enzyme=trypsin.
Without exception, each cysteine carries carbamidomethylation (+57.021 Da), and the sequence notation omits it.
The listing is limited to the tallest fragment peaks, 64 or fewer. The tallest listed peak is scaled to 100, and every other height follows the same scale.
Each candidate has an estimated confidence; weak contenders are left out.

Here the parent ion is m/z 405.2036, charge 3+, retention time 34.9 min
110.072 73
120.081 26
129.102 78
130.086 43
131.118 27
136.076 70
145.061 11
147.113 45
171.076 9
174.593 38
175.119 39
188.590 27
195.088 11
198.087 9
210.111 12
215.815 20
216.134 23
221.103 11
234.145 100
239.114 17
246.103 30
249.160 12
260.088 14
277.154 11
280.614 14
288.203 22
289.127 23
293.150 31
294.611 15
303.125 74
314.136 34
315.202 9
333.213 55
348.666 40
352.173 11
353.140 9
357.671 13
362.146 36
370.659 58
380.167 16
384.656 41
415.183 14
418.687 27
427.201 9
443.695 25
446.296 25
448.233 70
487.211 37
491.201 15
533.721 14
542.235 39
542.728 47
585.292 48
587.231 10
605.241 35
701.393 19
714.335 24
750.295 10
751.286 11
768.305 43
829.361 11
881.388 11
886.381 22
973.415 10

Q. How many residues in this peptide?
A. The peptide has 10 residues.

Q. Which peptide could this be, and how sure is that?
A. HTHDNYIVSK - 99%

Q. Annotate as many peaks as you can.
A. 110.07 imm. H; 129.10 y1-H2O; 130.09 y1-NH3; 136.08 imm. Y; 147.11 y1; 188.59 b3^2+; 216.13 y2-H2O; 221.10 b2-H2O; 234.15 y2; 239.11 b2; 246.10 b4^2+; 249.16 int YI-CO; 277.15 int YI; 294.61 b5-NH3^2+; 303.13 b5^2+; 315.20 y3-H2O; 333.21 y3; 384.66 b6^2+; 446.30 y4; 491.20 b4; 587.23 b5-H2O; 605.24 b5; 750.30 b6-H2O; 751.29 b6-NH3; 768.31 b6; 881.39 b7
Another precursor seems to contribute: IQSGDEHCLR [z=3] - 175.12 y1; 288.20 y2; 448.23 y3; 585.29 y4; 714.34 y5; 829.36 y6; 886.38 y7; 973.42 y8